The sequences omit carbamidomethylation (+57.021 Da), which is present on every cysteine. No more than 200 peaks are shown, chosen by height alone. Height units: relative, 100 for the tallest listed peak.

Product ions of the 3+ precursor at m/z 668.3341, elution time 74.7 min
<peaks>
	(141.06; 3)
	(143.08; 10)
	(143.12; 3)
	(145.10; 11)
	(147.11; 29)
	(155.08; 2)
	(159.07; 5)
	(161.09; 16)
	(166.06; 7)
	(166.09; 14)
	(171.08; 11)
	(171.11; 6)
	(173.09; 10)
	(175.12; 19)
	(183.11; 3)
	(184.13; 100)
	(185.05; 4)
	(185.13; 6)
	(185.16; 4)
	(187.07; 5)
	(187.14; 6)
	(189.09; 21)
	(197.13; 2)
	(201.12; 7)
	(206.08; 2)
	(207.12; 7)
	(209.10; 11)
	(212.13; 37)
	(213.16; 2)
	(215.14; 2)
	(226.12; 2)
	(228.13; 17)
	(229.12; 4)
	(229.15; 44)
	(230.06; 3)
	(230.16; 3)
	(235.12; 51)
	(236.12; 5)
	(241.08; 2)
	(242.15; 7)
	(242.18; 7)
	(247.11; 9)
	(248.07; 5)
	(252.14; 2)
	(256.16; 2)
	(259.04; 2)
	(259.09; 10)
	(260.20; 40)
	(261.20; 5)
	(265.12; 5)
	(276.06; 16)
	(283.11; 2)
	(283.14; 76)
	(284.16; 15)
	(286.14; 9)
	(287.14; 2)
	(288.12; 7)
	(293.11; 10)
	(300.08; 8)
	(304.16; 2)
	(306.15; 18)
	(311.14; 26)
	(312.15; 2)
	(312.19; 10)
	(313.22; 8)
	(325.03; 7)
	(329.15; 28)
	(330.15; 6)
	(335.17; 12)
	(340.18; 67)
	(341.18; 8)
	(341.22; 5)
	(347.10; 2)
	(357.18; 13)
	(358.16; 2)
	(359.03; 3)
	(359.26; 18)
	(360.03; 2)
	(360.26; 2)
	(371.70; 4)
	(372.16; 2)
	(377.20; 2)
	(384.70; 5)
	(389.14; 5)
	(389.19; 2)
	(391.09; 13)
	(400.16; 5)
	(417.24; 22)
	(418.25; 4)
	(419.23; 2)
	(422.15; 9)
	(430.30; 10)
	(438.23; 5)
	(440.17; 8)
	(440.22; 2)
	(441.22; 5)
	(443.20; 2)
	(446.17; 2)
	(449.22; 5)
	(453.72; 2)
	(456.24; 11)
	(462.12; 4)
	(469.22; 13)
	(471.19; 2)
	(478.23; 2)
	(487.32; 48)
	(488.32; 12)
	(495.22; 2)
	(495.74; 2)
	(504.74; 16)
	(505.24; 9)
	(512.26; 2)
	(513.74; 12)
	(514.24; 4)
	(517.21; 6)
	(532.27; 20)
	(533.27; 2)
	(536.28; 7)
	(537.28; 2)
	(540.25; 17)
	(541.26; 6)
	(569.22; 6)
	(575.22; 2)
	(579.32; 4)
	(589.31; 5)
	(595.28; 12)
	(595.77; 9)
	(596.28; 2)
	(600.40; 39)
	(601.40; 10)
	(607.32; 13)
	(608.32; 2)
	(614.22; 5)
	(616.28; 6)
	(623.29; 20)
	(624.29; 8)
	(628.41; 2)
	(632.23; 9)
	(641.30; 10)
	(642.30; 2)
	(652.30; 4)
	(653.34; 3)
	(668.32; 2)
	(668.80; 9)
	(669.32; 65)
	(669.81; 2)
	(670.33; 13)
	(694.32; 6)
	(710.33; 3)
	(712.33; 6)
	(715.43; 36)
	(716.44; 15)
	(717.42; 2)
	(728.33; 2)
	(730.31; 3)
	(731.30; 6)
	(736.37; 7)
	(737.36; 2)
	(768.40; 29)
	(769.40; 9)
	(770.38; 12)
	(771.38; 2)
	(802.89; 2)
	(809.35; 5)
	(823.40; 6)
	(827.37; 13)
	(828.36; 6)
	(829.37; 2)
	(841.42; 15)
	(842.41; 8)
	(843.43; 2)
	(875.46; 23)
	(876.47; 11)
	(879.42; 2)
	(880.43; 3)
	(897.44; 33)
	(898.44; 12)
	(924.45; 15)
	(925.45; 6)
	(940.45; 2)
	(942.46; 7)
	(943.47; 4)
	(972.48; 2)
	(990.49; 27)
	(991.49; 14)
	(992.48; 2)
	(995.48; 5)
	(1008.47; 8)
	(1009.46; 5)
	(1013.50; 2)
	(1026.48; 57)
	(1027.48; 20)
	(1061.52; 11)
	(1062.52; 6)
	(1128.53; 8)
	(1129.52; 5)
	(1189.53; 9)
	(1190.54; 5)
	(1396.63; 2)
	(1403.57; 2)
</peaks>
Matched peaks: 147.11 y1, 260.20 y2, 359.26 y3, 430.30 y4, 487.32 y5, 600.40 y6, 715.43 y7, 875.46 y8, 438.23 y8^2, 990.49 y9, 1061.52 y10, 802.89 y15^2, 189.09 b2, 536.28 b5, 607.32 b6, 304.16 b6^2, 770.38 b7, 841.42 b8, 942.46 b9, 1013.50 b10, 1128.53 b11, 242.18 y2-H2O, 972.48 y9-H2O, 171.08 b2-H2O, 589.31 b6-H2O, 823.40 b8-H2O, 924.45 b9-H2O, 995.48 b10-H2O, 161.09 a2, 579.32 a6, 228.13 internal-GAV, 242.15 internal-LGA, 286.14 internal-DLG, 288.12 internal-TAD, 306.15 internal-PHA, 312.19 internal-TIP, 341.22 internal-LGAV, 347.10 internal-ADC, 357.18 internal-DLGA, 372.16 internal-HAY, 389.14 internal-CDL, 391.09 internal-DCD, 446.17 internal-CDLG, 469.22 internal-PHAY, 540.25 internal-PHAYA, 641.30 internal-PHAYAT, 261.20 y2+i, 287.14 internal-DLG+i, 360.26 y3+i, 488.32 y5+i, 537.28 b5+i, 541.26 internal-PHAYA+i, 601.40 y6+i, 608.32 b6+i, 642.30 internal-PHAYAT+i, 716.44 y7+i, 771.38 b7+i, 876.47 y8+i, 943.47 b9+i, 991.49 y9+i, 1062.52 y10+i
Shortlist:
* STIPHAYATADCDLGAVLK	very strong
Elemental formula: C87H139N23O29S
Calculated monoisotopic mass: 2001.9830 Da
Mass error: -1.2 ppm
Share of listed intensity explained: 34%
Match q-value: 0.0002
Neutral mass: 2001.980 Da
Order not shown by the fragments: S1-T2, I3-P4

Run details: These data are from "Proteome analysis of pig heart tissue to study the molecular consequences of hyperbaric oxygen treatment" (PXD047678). Sample species: Sus scrofa domesticus. Experimental condition: material: heart tissue (left ventricle); treatment: control (normobaric ventilation); extract: Triton X-100 insoluble pellet (myofilaments). Protein cleavage by trypsin. Measured on Q Exactive (HCD).